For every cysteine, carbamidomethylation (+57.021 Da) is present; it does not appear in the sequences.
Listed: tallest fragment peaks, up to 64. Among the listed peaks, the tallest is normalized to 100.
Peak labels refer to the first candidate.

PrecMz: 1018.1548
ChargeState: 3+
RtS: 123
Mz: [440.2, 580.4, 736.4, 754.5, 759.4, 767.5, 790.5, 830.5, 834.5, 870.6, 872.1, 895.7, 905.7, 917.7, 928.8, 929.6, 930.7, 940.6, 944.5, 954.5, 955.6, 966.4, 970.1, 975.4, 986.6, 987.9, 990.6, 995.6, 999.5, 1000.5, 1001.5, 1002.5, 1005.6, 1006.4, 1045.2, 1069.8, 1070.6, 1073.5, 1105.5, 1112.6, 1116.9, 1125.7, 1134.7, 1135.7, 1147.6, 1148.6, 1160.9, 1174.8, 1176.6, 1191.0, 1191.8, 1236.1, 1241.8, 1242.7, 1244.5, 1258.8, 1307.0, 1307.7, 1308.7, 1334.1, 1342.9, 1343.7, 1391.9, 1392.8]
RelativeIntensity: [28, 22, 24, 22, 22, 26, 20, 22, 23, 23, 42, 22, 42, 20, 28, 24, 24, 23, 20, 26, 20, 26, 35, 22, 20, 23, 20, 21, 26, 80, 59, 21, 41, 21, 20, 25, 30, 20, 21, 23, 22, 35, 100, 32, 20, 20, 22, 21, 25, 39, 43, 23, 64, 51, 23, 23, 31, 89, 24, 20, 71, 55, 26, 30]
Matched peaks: y4 or b5 440.2, y17+++ 580.4, y7 759.4, b8-H2O 767.5, y8 830.5, y16++ 834.5, y25+++ 872.1, y18++ 905.7, y9 944.5, y28+++ 966.4, y19++ 970.1, y29+++ 999.5, y20++ 1005.6, y22++ 1134.7, b23++ 1147.6, y23++ 1191.0, y24++ 1241.8, y25++ or b26++ 1307.0, y26++ or b27++ 1342.9
Putative peptide: GVIVAMTLEEAEAAVHDMLAGNAFGDAGHR
Confidence in the match: 99%
Close rivals: n/a
Modified residues: none
Chemical formula: C130H206N38O43S2
Calculated monoisotopic mass: 3051.4542 Da
Error: -3.8 ppm
Explained intensity: 35%
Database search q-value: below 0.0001
Precursor neutral mass: 3051.443 Da
Order taken from the database: I3-A5, V15-G21, F24-R30

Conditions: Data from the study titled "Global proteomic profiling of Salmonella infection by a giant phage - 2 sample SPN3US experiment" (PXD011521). Digest: trypsin. The mass spectrometer used for acquisition was LTQ Orbitrap Velos. Fragment tolerance: 0.5 m/z.